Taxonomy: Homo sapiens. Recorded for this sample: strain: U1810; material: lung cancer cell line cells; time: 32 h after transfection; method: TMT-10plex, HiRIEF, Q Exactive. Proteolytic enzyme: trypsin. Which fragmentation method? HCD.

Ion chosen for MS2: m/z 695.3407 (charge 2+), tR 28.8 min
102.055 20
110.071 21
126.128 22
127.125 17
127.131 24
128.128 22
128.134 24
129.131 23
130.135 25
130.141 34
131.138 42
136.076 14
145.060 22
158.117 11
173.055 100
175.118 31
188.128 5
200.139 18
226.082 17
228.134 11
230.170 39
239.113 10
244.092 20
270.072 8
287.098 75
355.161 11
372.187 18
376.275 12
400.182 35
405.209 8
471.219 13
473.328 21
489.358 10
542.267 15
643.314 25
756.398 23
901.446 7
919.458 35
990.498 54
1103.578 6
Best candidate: (carb)-ENIAYLTHTER (prob. 99%)
Chemical formula: C59H92N18O21; Calculated mass: 1388.6684 Da; Precursor error: -1.1 ppm; From protein: Tuftelin-interacting protein 11 (TFIP11, Q9UBB9); Protein positions: 729-739; Measured neutral mass: 1388.667 Da; Stretches of unproven order: T9-E10
Marked peaks: 173.055 b1, 287.098 b2, 990.498 y8, 919.458 y7, 400.182 b3, 175.118 y1, 643.314 y5, 756.398 y6, 145.060 a1, 110.071 imm(H), 102.055 imm(E), 200.139 NI-CO internal, 372.187 a3, 542.267 y4, 136.076 imm(Y), 471.219 b4, 228.134 NI internal, 239.113 TH internal, 405.209 y3, 270.072 b2-NH3, 901.446 y7-H2O, 1103.578 y9